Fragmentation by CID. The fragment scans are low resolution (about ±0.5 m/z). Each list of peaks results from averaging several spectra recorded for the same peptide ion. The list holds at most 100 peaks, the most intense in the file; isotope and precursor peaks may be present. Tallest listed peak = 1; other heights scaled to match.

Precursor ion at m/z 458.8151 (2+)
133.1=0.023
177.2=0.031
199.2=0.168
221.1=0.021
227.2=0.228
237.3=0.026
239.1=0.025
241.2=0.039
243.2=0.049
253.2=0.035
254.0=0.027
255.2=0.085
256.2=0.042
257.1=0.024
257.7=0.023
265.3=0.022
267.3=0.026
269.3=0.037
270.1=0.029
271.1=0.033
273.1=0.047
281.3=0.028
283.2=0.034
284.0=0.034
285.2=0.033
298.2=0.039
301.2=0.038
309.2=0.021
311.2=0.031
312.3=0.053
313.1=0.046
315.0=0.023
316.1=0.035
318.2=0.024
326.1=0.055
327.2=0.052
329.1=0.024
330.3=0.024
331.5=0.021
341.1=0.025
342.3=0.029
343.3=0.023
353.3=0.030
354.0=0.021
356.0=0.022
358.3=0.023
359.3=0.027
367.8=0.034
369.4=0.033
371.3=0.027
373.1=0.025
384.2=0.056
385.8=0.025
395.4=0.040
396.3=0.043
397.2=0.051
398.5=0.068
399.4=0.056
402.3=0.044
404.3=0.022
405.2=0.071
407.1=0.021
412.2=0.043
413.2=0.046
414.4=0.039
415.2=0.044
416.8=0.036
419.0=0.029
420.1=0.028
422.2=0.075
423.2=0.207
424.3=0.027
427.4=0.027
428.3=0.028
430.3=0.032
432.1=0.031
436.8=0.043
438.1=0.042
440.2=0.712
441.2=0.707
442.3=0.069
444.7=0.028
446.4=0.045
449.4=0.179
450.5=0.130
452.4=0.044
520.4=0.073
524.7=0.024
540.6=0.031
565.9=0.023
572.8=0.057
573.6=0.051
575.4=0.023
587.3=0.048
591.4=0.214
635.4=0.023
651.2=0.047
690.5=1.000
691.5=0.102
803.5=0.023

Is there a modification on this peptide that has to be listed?
None to report.

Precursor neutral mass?
Neutral mass = 2 × (m/z − 1.00728) = 915.616 Da.

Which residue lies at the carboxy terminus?
Lysine, i.e. K.

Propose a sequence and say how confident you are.
LLVAIFLK [probable]

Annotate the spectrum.
y4 at 520.4; y5 at 591.4; y6 at 690.5; b2 at 227.2; b4 at 397.2; y2-NH3 at 243.2; a2 at 199.2; y6 isotope at 691.5

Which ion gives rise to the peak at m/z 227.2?
The peak at m/z 227.2 is b2: the first 2 residues (LL), charge 1+.

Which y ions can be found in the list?
y4, y5 and y6.

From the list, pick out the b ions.
b2 and b4.

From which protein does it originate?
Putative GTPase-activating protein C1620.12c (SPCC1620.12c, O94419), residues 415 to 422.